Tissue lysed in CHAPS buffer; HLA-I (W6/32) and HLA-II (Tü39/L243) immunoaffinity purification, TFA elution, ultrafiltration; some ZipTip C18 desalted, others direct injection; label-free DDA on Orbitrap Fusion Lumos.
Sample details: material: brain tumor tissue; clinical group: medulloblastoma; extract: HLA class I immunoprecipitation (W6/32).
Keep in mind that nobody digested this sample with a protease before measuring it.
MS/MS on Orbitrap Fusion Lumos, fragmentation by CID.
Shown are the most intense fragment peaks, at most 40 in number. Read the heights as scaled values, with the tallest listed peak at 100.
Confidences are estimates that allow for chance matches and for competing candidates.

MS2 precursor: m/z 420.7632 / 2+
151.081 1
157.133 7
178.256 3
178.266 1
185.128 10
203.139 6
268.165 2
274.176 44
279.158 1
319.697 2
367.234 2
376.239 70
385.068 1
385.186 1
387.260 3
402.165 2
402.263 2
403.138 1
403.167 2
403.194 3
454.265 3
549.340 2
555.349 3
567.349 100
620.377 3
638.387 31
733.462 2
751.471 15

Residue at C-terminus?
Alanine, i.e. A.

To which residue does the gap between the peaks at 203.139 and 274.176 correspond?
Subtraction gives 71.037, which matches the residue mass of alanine (A) (71.037).

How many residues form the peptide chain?
Number of residues: 9.

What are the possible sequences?
LTAPALALA
Posterior probability: 85%
Lower-ranked matches: PLATALAIA (10%)

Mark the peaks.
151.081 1 ?
157.133 7 ?
178.256 3 ?
178.266 1 ?
185.128 10 y2-H2O
203.139 6 y2
268.165 2 b3-H2O
274.176 44 y3
279.158 1 ?
319.697 2 ?
367.234 2 ?
376.239 70 ?
385.068 1 ?
385.186 1 ?
387.260 3 y4
402.165 2 ?
402.263 2 ?
403.138 1 ?
403.167 2 ?
403.194 3 ?
454.265 3 b5
549.340 2 b6-H2O
555.349 3 y6
567.349 100 b6
620.377 3 b7-H2O
638.387 31 b7
733.462 2 b8-H2O
751.471 15 b8

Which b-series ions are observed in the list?
b5, b6, b7 and b8.

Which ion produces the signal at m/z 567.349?
The peak at m/z 567.349 is the ion b6, which here means the first 6 residues (LTAPAL), charge 1+.

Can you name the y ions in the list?
y2, y3, y4 and y6.